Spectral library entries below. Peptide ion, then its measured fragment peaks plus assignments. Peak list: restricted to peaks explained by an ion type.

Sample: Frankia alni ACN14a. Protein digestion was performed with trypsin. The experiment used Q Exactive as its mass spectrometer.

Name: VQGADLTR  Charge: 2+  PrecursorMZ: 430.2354
(72.0816, 10000) [V immonium]
(74.0610, 157) [T immonium]
(84.0454, 307) [Q-17 immonium]
(86.0972, 2456) [L/I immonium]
(101.0715, 341) [Q immonium]
(112.0879, 338) [R-17 immonium]
(158.0930, 396) [y1-17]
(175.1193, 2598) [y1]
(187.0712, 243) [int. AD]
(200.1401, 365) [a2]
(211.1081, 2262) [b2-17]
(215.1394, 251) [int. LT]
(228.1346, 1930) [b2]
(244.0937, 261) [int. GAD]
(257.1622, 351) [a3]
(259.1408, 366) [y2-17]
(276.1668, 1017) [y2]
(285.1582, 355) [b3]
(371.6962, 3062) [y7-18^2]
(389.2509, 2266) [y3]
(504.2756, 870) [y4]
(575.3148, 638) [y5]
(632.3373, 7192) [y6]
(743.3721, 509) [y7-17]
(760.3925, 143) [y7]
How sure: very strong, 99%

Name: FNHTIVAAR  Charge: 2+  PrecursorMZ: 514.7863
(72.0816, 3906) [V immonium]
(86.0971, 3162) [L/I immonium]
(110.0717, 10000) [H immonium]
(112.0874, 1053) [R-17 immonium]
(120.0811, 3564) [F immonium]
(143.1181, 6763) [int. VA-28]
(158.0922, 1661) [y1-17]
(171.1130, 9746) [int. VA]
(175.1192, 6670) [y1]
(229.1307, 1081) [y2-17]
(239.1142, 1937) [int. HT]
(245.0921, 1100) [b2-17]
(246.1560, 1469) [y2]
(252.1095, 984) [int. NH]
(300.1682, 906) [y3-17]
(317.1926, 2905) [y3]
(375.2247, 6978) [y7-18^2]
(381.1679, 1065) [b3-18]
(382.1504, 1616) [b3-17]
(384.2294, 4551) [y7^2]
(399.1772, 1392) [b3]
(416.2619, 4343) [y4]
(432.2462, 958) [y8-18^2]
(432.7378, 946) [y8-17^2]
(441.2493, 984) [y8^2]
(505.7788, 840) [precursor-18^2]
(506.2754, 2487) [precursor-17^2]
(529.3467, 5283) [y5]
(630.3943, 8228) [y6]
(767.4527, 2415) [y7]
How sure: very strong, 99%

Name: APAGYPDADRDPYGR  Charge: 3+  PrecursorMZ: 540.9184
(136.0757, 1544) [Y immonium]
(141.1024, 5430) [a2]
(169.0973, 3931) [b2]
(175.1192, 1201) [y1]
(226.1189, 1250) [int. PAG]
(233.1285, 309) [int. YP-28]
(240.1343, 466) [b3]
(261.1224, 275) [int. YP]
(272.1342, 127) [int. DR]
(297.1551, 315) [b4]
(382.1956, 1337) [y6^2]
(389.1805, 609) [int. PAGY]
(432.2235, 602) [a5]
(458.1999, 652) [int. DADR]
(460.2188, 132) [b5]
(474.2460, 127) [y4-18]
(475.2284, 3372) [y8^2]
(492.2567, 8682) [y4]
(517.2396, 3210) [y14^3]
(532.7395, 173) [y9^2]
(572.7567, 804) [y10-17^2]
(581.2679, 4617) [y10^2]
(601.2581, 157) [int. PAGYPD]
(607.2836, 303) [y5]
(662.7979, 925) [y11^2]
(670.2759, 1101) [int. PDADRD]
(691.3102, 5938) [y12^2]
(726.8292, 10000) [y13^2]
(775.3525, 1124) [y14^2]
(1144.4989, 317) [y10-17]
How sure: very strong, 99%